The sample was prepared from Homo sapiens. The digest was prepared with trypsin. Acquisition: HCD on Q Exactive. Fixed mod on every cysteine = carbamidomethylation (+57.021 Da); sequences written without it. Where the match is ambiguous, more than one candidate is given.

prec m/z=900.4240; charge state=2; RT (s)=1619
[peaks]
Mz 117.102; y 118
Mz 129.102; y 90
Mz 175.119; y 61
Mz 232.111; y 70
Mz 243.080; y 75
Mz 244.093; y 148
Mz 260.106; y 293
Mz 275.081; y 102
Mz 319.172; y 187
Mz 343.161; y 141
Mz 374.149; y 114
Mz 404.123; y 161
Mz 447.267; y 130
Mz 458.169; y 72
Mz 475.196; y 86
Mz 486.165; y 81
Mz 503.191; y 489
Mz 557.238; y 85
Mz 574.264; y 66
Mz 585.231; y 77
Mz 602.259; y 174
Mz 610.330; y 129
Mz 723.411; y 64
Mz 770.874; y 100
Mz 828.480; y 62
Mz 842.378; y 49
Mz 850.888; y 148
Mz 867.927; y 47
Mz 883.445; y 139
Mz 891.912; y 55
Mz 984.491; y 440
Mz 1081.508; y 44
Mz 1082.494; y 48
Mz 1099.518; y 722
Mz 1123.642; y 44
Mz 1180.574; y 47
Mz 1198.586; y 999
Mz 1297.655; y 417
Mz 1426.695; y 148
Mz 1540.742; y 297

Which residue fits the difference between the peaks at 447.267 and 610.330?
Between the peaks lies a gap of 163.063, matching tyrosine (Y), for which the residue mass is 163.063.

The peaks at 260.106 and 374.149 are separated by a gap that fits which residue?
The match is asparagine (N): gap 114.043, residue mass 114.043.

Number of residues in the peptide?
Peptide length = 15 residues.

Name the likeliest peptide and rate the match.
VCNEVVDTCLYKGSR
How sure: 0.99
Other possibilities: none close

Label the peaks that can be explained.
- 175.119: y1
- 232.111: a2
- 244.093: NE internal
- 260.106: b2
- 275.081: CN internal
- 319.172: y3
- 343.161: NEV internal
- 374.149: b3
- 404.123: CNE internal
- 447.267: y4
- 475.196: a4
- 486.165: b4-NH3
- 503.191: b4
- 574.264: a5
- 585.231: b5-NH3
- 602.259: b5
- 610.330: y5
- 723.411: y6
- 770.874: y13^2
- 842.378: y14-NH3^2
- 850.888: y14^2
- 883.445: y7
- 891.912: precursor-NH3^2
- 984.491: y8
- 1081.508: y9-H2O
- 1082.494: y9-NH3
- 1099.518: y9
- 1180.574: y10-H2O
- 1198.586: y10
- 1297.655: y11
- 1426.695: y12
- 1540.742: y13

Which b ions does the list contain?
b2, b3, b4 and b5.

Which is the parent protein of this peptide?
Protein phosphatase 1A (PPM1A, P35813), residues 267 to 281.

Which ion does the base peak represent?
The identity of the m/z 1198.586 peak is y10: the last 10 residues (VDTCLYKGSR), charge 1+.

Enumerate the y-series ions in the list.
y1, y3, y4, y5, y6, y7, y8, y9, y10, y11, y12, y13 and y14.